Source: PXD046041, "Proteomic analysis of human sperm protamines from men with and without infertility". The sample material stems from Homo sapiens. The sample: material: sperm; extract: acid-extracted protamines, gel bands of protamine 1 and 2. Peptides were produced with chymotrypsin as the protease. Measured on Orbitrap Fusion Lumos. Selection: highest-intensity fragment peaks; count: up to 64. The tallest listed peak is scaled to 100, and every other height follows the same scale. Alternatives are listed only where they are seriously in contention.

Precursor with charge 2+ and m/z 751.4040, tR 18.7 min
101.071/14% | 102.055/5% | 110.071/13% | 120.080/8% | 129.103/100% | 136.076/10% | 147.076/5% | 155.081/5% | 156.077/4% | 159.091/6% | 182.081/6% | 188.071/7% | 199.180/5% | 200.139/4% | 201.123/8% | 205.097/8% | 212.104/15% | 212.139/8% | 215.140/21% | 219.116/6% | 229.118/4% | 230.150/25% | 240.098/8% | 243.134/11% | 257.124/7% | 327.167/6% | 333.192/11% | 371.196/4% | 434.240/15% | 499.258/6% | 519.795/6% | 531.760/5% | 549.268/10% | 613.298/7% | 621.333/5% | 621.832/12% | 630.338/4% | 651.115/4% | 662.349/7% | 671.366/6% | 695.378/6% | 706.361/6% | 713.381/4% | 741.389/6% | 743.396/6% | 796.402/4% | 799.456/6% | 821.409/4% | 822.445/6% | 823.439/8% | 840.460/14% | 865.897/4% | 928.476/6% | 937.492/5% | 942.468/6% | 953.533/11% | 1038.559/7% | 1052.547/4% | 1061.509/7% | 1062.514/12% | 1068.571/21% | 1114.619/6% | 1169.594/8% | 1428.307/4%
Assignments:
101.07,imm. Q
102.06,imm. E
159.09,imm. W
205.10,y1
215.14,a2
243.13,b2
333.19,y2
371.20,b3
434.24,y3
499.26,b4
549.27,y4
613.30,b5
621.33,y10-H2O++
621.83,y10-NH3++
630.34,y10++
662.35,y5
741.39,b6
822.45,b7-H2O
823.44,b7-NH3
840.46,b7
953.53,b8
1068.57,b9
Suggested sequence: LEQQNKVLDTKW
Certainty: very strong, 99%
Alternative assignments: none
Modifications: none | Calculated monoisotopic mass: 1500.7936 Da | Error: -0.1 ppm | Share of listed intensity explained: 36% | Cleavages seen: 10 of 11 | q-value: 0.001 | Stretches of unproven order: L1-E2